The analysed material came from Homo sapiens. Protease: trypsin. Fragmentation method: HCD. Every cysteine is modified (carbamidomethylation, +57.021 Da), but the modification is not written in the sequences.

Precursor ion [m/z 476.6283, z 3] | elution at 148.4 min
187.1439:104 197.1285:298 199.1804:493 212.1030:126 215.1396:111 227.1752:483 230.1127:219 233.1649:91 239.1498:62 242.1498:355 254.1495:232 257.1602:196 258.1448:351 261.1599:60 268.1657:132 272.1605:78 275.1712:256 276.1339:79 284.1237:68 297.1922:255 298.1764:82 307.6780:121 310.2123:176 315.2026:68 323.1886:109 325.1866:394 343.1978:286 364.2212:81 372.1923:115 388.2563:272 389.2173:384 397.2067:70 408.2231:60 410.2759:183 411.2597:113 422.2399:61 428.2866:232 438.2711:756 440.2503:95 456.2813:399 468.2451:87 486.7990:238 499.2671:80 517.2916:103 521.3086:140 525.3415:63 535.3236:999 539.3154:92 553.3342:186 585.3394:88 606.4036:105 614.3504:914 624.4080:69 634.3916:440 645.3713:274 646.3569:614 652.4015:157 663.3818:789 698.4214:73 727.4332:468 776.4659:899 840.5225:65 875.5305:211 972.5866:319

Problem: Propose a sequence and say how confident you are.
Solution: AGTLLPVIQFLQK
ID confidence: near certain, 99%

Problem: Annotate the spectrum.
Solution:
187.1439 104 int. TL-CO
197.1285 298 int. PV
199.1804 493 int. LL-CO
212.1030 126 b3-H2O
215.1396 111 int. TL
227.1752 483 int. LL
230.1127 219 b3
233.1649 91 int. FL-CO
239.1498 62 ?
242.1498 355 int. IQ
254.1495 232 int. GTL-H2O
257.1602 196 y2-H2O
258.1448 351 y2-NH3
261.1599 60 int. FL
268.1657 132 y4^2
272.1605 78 int. GTL
275.1712 256 y2
276.1339 79 int. QF
284.1237 68 ?
297.1922 255 ?
298.1764 82 ?
307.6780 121 ?
310.2123 176 int. LPV
315.2026 68 a4
323.1886 109 ?
325.1866 394 b4-H2O
343.1978 286 b4
364.2212 81 ?
372.1923 115 ?
388.2563 272 y3
389.2173 384 int. IQF
397.2067 70 ?
408.2231 60 ?
410.2759 183 ?
411.2597 113 ?
422.2399 61 ?
428.2866 232 a5
438.2711 756 y7^2
440.2503 95 ?
456.2813 399 b5
468.2451 87 ?
486.7990 238 y8^2
499.2671 80 ?
517.2916 103 ?
521.3086 140 ?
525.3415 63 a6
535.3236 999 y4
539.3154 92 ?
553.3342 186 b6
585.3394 88 int. PVIQF
606.4036 105 ?
614.3504 914 ?
624.4080 69 a7
634.3916 440 b7-H2O
645.3713 274 ?
646.3569 614 y5-NH3
652.4015 157 b7
663.3818 789 y5
698.4214 73 int. PVIQFL
727.4332 468 ?
776.4659 899 y6
840.5225 65 ?
875.5305 211 y7
972.5866 319 y8

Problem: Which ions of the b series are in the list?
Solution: b3, b4, b5, b6 and b7.

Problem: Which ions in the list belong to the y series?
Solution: y2, y3, y4, y5, y6, y7 and y8.